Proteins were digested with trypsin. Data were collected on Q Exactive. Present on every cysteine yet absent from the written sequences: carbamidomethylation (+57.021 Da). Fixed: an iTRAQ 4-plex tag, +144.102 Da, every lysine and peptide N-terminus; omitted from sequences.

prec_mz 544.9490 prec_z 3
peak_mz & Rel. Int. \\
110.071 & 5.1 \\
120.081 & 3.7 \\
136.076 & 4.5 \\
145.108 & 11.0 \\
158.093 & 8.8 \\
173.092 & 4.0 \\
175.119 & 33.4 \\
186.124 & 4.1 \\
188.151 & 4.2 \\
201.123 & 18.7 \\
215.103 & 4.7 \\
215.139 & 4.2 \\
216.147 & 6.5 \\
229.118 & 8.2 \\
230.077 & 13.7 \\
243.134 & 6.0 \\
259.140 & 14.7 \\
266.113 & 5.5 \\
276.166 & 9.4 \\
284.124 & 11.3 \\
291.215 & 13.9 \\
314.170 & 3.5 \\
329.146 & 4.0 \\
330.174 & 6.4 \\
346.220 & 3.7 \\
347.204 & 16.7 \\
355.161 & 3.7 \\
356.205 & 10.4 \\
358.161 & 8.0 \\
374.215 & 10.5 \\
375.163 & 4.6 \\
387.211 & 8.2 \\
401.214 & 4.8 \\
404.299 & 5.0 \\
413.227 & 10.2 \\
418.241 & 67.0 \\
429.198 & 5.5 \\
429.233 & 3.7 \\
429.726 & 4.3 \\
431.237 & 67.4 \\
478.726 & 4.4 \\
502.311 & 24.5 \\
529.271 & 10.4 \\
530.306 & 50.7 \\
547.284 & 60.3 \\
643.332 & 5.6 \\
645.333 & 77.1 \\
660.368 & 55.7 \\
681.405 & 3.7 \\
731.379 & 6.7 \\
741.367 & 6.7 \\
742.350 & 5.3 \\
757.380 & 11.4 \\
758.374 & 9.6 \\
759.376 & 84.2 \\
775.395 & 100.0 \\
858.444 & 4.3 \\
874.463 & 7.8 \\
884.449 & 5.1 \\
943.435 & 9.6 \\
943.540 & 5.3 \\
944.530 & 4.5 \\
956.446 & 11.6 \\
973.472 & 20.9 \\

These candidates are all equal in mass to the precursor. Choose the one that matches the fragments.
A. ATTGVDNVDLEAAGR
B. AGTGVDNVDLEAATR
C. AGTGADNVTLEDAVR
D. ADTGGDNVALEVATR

The peptide is AGTGVDNVDLEAATR (B). Looking at matched b and y ions, we get 5 for A, 16 for B, 4 for C and 4 for D.

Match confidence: 0.99
Marked peaks:
| m/z | ion |
|---|---|
| 175.119 | y1 |
| 276.166 | y2 |
| 347.204 | y3 |
| 418.241 | y4 |
| 547.284 | y5 |
| 660.368 | y6 |
| 775.395 | y7 |
| 874.463 | y8 |
| 216.147 | b1 |
| 374.215 | b3 |
| 431.237 | b4 |
| 530.306 | b5 |
| 645.333 | b6 |
| 759.376 | b7 |
| 858.444 | b8 |
| 973.472 | b9 |
| 158.093 | y1-NH3 |
| 259.140 | y2-NH3 |
| 330.174 | y3-NH3 |
| 401.214 | y4-NH3 |
| 529.271 | y5-H2O |
| 757.380 | y7-H2O |
| 758.374 | y7-NH3 |
| 356.205 | b3-H2O |
| 413.227 | b4-H2O |
| 741.367 | b7-H2O |
| 742.350 | b7-NH3 |
| 956.446 | b9-NH3 |
| 188.151 | a1 |
| 346.220 | a3 |
| 502.311 | a5 |
| 731.379 | a7 |
| 173.092 | int. AT |
| 201.123 | int. DL-CO |
| 215.103 | int. VD |
| 215.139 | int. LE-CO |
| 229.118 | int. DL |
| 230.077 | int. DN |
| 243.134 | int. LE |
| 314.170 | int. LEA |
| 329.146 | int. VDN |
| 358.161 | int. DLE |
| 429.198 | int. DLEA |
| 145.108 | tag ion |